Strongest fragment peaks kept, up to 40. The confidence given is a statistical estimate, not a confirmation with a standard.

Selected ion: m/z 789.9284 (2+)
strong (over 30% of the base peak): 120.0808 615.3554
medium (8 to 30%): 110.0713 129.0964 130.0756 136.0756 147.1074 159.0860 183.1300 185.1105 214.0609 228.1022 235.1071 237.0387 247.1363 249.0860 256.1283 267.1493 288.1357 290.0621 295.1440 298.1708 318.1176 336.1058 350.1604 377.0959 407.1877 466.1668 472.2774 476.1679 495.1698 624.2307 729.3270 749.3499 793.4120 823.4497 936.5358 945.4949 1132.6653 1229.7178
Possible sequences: {"TM(+15.99)TPPVIATLYLDK": 0.70}
What each peak is: 823.4497 [y7+], 936.5358 [y8+], 1132.6653 [y10+], 1229.7178 [y11+], 615.3554 [y11++], 249.0860 [b2+], 136.0756 [immonium Y]

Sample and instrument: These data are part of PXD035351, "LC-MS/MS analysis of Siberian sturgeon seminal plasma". Sample origin: Acipenser baerii. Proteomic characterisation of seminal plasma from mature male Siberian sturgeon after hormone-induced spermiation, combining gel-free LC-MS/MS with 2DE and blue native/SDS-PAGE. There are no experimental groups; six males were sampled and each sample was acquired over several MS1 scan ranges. Seminal plasma by double centrifugation, 3 kDa concentration; TCEP reduction, MMTS alkylation, trypsin digestion, HLB desalting; Evosep One with C18 column, Orbitrap Exploris 480 DDA HCD, four MS1 ranges (350-600, 600-800, 800-1400, 350-1400 m/z). Sample conditions: material: seminal plasma; treatment: LH-RH injection. The sample was digested using trypsin. The measurements were made on Orbitrap Exploris 480.